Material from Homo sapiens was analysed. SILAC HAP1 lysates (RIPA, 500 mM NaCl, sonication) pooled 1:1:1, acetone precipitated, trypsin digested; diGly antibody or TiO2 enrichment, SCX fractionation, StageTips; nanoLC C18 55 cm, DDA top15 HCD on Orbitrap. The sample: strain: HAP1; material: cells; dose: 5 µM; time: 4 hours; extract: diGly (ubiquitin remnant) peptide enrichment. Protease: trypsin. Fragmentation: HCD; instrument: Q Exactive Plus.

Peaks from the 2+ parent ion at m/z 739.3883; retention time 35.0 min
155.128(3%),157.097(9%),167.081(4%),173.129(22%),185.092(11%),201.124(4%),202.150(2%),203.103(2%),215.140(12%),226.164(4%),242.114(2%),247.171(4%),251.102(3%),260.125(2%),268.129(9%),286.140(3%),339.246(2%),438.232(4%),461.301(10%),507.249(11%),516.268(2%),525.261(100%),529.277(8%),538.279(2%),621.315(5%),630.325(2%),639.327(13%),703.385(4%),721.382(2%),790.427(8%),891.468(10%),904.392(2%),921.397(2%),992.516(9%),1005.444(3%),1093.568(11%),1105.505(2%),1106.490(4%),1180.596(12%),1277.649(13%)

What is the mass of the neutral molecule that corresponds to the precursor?
Computed: 1476.762 Da. Method: (m/z − 1.00728) × 2.

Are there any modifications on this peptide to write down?
Yes: a heavy SILAC label on K14.

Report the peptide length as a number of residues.
Peptide length = 14 residues.

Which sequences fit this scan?
TVPSTTTSSNYLAK(+8)
Confidence: very high

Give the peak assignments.
y(1)+: 155.128
a(2)+: 173.129
b(2)+: 201.124
y(2)+: 226.164
PST-H2O internal: 268.129
PST internal: 286.140
y(3)+: 339.246
y(10)-H2O++: 538.279
y(12)-H2O++: 630.325
y(12)++: 639.327
y(6)+: 703.385
y(7)+: 790.427
y(8)+: 891.468
y(9)+: 992.516
y(10)+: 1093.568
y(11)+: 1180.596
y(12)+: 1277.649

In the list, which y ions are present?
y1, y2, y3, y6, y7, y8, y9, y10, y11 and y12.

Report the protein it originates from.
Ubinuclein-2 (UBN2, Q6ZU65), residues 1003 to 1016.